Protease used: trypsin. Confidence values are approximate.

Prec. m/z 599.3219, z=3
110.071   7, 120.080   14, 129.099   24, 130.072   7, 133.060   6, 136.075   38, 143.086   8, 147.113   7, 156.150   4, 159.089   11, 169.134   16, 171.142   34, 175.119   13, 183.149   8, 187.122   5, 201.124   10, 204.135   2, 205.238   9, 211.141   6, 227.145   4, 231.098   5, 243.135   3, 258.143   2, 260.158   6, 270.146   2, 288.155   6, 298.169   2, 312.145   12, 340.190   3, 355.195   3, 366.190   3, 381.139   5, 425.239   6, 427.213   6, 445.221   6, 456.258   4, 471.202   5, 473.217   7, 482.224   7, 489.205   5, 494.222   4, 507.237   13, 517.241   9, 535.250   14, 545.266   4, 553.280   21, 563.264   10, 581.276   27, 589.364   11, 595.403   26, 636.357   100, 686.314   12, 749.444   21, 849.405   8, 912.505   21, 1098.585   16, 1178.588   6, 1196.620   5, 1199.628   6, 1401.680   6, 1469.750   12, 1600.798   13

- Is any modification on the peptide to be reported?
  Modifications to report: none.

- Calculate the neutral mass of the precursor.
  By the relation M = (m/z − 1.00728) × 3, M is 1794.944 Da.

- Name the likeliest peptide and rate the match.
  {"VVPVDSTWYLPNLHR": "99%"}

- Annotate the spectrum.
  636.357 → y5+
136.075 → Y immonium
749.444 → y6+
912.505 → y7+
1098.585 → y8+
175.119 → y1+
686.314 → int. PVDSTW
159.089 → W immonium
110.071 → H immonium
1199.628 → y9+
1401.680 → y11+

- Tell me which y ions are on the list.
  y1, y5, y6, y7, y8, y9 and y11.